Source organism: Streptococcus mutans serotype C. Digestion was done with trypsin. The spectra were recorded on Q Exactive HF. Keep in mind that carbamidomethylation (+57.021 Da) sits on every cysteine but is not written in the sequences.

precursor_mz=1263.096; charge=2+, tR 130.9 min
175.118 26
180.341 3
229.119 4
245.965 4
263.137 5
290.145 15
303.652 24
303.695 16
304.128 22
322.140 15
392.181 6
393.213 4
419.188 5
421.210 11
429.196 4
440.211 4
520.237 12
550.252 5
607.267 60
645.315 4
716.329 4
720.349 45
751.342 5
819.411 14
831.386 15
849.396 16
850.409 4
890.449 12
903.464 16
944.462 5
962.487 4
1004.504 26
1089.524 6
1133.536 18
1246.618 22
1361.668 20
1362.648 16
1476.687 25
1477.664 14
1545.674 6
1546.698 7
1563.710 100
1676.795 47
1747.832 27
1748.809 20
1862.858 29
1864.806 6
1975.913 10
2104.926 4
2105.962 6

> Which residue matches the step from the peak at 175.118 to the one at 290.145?
The difference is 115.027, which corresponds to aspartate (D), residue mass 115.027.

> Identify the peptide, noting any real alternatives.
GTYVELDAISDDLENAVISTEDR, probability 0.99

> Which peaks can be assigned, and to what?
m/z 1563.71: y14
m/z 607.27: y5
m/z 1676.80: y15
m/z 720.35: y6
m/z 1862.86: y17
m/z 1747.83: y16
m/z 1004.50: y9
m/z 175.12: y1
m/z 1476.69: y13
m/z 1246.62: y11
m/z 304.13: b3-H2O
m/z 1361.67: y12
m/z 1133.54: y10
m/z 849.40: b8
m/z 831.39: b8-H2O
m/z 290.15: y2
m/z 322.14: b3
m/z 819.41: y7
m/z 890.45: y8
m/z 520.24: y4
m/z 421.21: b4
m/z 1975.91: y18
m/z 1546.70: y14-NH3
m/z 392.18: int YVE
m/z 1545.67: y14-H2O
m/z 263.14: int YV
m/z 550.25: b5
m/z 419.19: y3
m/z 944.46: b9-H2O
m/z 229.12: int VE
m/z 962.49: b9
m/z 645.32: b6-H2O
m/z 393.21: a4
m/z 429.20: int ELDA

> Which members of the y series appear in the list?
y1, y2, y3, y4, y5, y6, y7, y8, y9, y10, y11, y12, y13, y14, y15, y16, y17 and y18.

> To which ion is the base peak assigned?
The ion at m/z 1563.710 is y14, corresponding to the last 14 residues (SDDLENAVISTEDR), charge 1+.